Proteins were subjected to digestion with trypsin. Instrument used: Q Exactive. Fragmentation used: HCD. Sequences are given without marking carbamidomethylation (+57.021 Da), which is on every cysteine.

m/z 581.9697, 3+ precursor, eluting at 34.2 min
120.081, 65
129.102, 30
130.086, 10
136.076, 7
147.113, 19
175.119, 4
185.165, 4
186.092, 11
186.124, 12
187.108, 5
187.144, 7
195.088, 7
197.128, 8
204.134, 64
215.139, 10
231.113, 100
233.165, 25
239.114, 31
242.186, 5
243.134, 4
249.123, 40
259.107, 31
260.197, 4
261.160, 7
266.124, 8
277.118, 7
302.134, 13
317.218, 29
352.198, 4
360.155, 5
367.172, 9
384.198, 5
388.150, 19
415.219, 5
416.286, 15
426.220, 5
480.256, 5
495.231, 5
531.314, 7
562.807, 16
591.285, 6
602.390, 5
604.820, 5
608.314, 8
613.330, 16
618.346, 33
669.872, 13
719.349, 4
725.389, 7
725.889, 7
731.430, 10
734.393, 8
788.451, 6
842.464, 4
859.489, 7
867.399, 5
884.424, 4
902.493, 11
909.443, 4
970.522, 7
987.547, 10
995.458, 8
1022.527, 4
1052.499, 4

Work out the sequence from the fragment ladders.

The neutral mass is 1742.887 Da for the 3+ precursor at m/z 581.9697.

In the y series, reading runs from the C-terminus and begins at water plus a proton (19.018):
y1 147.113: +128.095 = K
y2 204.134: +57.021 = G
y3 317.218: +113.084 = L/I
y4 416.286: +99.068 = V
y5 531.314: +115.028 = D
y6 618.346: +87.032 = S
y7 731.430: +113.084 = L/I
y8 859.489: +128.059 = Q
y9 987.547: +128.058 = Q
Last y ion to whole peptide (MH+): 756.35 = an open gap

Combined: [756.35 Da]QQLSDVLGK. These steps give only the mass of each gap. L is written for L/I.

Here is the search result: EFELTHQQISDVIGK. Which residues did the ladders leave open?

EFELTH weighs 756.344, for the gap of 756.35.
Total: 1742.884 Da calculated, 1742.887 Da from the precursor.

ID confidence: 99%
Peak identities:
immonium F 120.081
y(1)-H2O 129.102
y(1)-NH3 130.086
y(1) 147.113
y(2)-H2O 186.124
y(2)-NH3 187.108
internal-LT-CO 187.144
internal-LT-H2O 197.128
y(2) 204.134
internal-LT 215.139
internal-TH 239.114
internal-EL 243.134
a(2) 249.123
b(2)-H2O 259.107
internal-HQ 266.124
b(2) 277.118
internal-SDV 302.134
y(3) 317.218
internal-LTH 352.198
internal-THQ 367.172
b(3)-H2O 388.150
internal-ISDV 415.219
y(4) 416.286
internal-LTHQ 480.256
internal-THQQ 495.231
y(5) 531.314
y(10)++ 562.807
y(11)-NH3++ 604.820
y(11)++ 613.330
y(6) 618.346
y(12)++ 669.872
y(13)-H2O++ 725.389
y(13)-H2O++ isotope 725.889
y(7) 731.430
y(13)++ 734.393
y(8)-NH3 842.464
y(8) 859.489
b(7)-H2O 867.399
y(9)-NH3 970.522
y(9) 987.547
b(8)-H2O 995.458